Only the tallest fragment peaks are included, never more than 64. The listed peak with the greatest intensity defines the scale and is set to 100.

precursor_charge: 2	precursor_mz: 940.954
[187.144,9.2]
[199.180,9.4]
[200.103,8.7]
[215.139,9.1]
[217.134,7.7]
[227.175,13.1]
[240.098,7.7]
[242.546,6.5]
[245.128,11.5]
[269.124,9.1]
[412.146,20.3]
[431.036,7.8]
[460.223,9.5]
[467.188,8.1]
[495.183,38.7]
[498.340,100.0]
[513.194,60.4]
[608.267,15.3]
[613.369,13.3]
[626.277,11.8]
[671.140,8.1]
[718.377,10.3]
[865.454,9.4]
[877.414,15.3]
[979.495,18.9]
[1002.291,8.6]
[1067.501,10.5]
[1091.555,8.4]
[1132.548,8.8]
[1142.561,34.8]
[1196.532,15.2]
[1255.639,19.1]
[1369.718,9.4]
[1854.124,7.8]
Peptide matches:
#1 [-17.0265]-QGAGDTLIYNHDDPILR - 90%
Mods: cyclisation to pyroglutamate on the N-terminus; Share of listed intensity explained: 70%; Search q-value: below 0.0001; Protein: UDP-N-acetylmuramoylalanine--D-glutamate ligase (murD, Q8KGD2); Location: 215-231; Species: Chlorobaculum tepidum; Order not fixed by the main ion series: Q1-A3, G4-D5, H11-D12, P14-R17
Ion assignments:
[187.144,9.2] internal TL-28
[199.180,9.4] internal LI-28
[200.103,8.7] ?
[215.139,9.1] internal TL
[217.134,7.7] ?
[227.175,13.1] internal LI
[240.098,7.7] b(3)
[242.546,6.5] ?
[245.128,11.5] ?
[269.124,9.1] ?
[412.146,20.3] b(5)
[431.036,7.8] ?
[460.223,9.5] ?
[467.188,8.1] ?
[495.183,38.7] b(6)-18
[498.340,100.0] y(4)
[513.194,60.4] b(6)
[608.267,15.3] b(7)-18
[613.369,13.3] y(5)
[626.277,11.8] b(7)
[671.140,8.1] ?
[718.377,10.3] ?
[865.454,9.4] y(7)
[877.414,15.3] ?
[979.495,18.9] y(8)
[1002.291,8.6] ?
[1067.501,10.5] ?
[1091.555,8.4] ?
[1132.548,8.8] ?
[1142.561,34.8] y(9)
[1196.532,15.2] ?
[1255.639,19.1] y(10)
[1369.718,9.4] ?
[1854.124,7.8] ?

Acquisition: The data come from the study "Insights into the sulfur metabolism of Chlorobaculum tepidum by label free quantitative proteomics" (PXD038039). The material is from Chlorobaculum tepidum TLS. Experimental condition: material: whole cell lysate; time: 40 hours post incubation. enzyme=trypsin. Fragment ions were generated by HCD.